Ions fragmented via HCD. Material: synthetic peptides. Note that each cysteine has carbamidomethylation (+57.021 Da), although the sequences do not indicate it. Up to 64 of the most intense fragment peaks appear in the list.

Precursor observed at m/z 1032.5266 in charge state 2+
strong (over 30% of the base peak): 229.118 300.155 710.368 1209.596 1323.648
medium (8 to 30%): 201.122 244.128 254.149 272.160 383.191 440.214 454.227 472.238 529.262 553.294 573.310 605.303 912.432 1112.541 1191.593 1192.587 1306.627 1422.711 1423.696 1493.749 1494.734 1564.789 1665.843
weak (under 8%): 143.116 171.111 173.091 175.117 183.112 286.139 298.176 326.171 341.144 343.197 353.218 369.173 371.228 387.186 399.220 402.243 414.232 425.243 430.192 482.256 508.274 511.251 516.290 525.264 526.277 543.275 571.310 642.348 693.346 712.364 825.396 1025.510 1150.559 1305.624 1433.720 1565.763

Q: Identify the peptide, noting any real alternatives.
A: LDAVTAAVNPSLSDHGNGLGR
Probability correct: 99%
Runners-up: none close

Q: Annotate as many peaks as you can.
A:
mz,ion
710.368,y7
1209.596,y12
300.155,b3
229.118,b2
1323.648,y13
1422.711,y14
1493.749,y15
1192.587,y12-NH3
912.432,y9
244.128,internal TAA
1306.627,y13-NH3
553.294,b6-H2O
201.122,a2
573.310,y6
605.303,y12^2
1112.541,y11
1665.843,y17
1564.789,y16
272.160,a3
1191.593,y12-H2O
343.197,internal AVTA
693.346,y7-NH3
399.220,b4
825.396,y8
175.117,y1
571.310,b6
371.228,a4
1025.510,y10
173.091,internal TA
171.111,internal AV
387.186,internal DAVT
642.348,b7
482.256,b5-H2O
516.290,y5
1305.624,y13-H2O
298.176,internal PSL
402.243,y4
286.139,internal DAV
143.116,internal AV-CO